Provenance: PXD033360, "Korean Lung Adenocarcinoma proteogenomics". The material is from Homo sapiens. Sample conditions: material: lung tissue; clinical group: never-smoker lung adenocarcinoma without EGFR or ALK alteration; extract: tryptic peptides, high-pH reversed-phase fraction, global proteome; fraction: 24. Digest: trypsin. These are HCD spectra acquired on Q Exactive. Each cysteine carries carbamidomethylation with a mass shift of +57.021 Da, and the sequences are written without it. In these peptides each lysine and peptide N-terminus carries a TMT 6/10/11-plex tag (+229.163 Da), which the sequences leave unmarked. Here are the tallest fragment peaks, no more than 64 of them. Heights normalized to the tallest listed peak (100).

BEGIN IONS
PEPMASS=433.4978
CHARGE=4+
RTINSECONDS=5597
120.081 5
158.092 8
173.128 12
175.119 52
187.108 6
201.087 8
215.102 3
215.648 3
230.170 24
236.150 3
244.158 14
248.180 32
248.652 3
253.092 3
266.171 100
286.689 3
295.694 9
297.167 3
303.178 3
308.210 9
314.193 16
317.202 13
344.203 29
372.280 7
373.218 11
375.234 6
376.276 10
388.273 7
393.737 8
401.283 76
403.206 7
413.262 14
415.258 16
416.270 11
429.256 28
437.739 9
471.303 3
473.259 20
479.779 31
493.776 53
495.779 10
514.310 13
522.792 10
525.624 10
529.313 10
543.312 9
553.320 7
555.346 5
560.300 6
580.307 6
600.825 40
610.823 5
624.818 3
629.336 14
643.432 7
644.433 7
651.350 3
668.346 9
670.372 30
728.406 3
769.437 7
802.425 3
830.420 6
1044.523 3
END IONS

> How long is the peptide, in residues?
Length: 13 residues.

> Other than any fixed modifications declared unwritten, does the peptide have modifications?
No.

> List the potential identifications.
- SVRDVAEVDTVRR (secure)

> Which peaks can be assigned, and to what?
y(1) = 175.119; y(3)++ = 215.648; y(4)++ = 266.171; y(6)++ = 373.218; y(7)++ = 437.739; y(8)++ = 473.259; y(9)++ = 522.792; y(10)++ = 580.307; b(1) = 317.202; b(2) = 416.270; b(3)++ = 286.689; b(4)++ = 344.203; b(5)++ = 393.737; b(6)++ = 429.256; b(7)++ = 493.776; b(8)++ = 543.312; b(9)++ = 600.825; b(10)++ = 651.350; y(1)-NH3 = 158.092; y(2)-NH3 = 314.193; y(3)-NH3 = 413.262; y(4)-NH3 = 514.310; y(5)-NH3 = 629.336; y(6)-NH3 = 728.406; b(3)-NH3 = 555.346; b(4)-NH3 = 670.372; b(5)-NH3 = 769.437; a(2) = 388.273; int(DV-CO) = 187.108; int(AE) = 201.087; int(DV) = 215.102; cleaved tag = 230.170

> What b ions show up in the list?
b1, b2, b3, b4, b5, b6, b7, b8, b9 and b10.

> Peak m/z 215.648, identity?
That peak, m/z 215.648, is y(3)++: the last 3 residues (VRR), charge 2+.

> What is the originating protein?
Plectin (PLEC, Q15149), residues 3143 to 3155.

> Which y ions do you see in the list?
y1, y3, y4, y6, y7, y8, y9 and y10.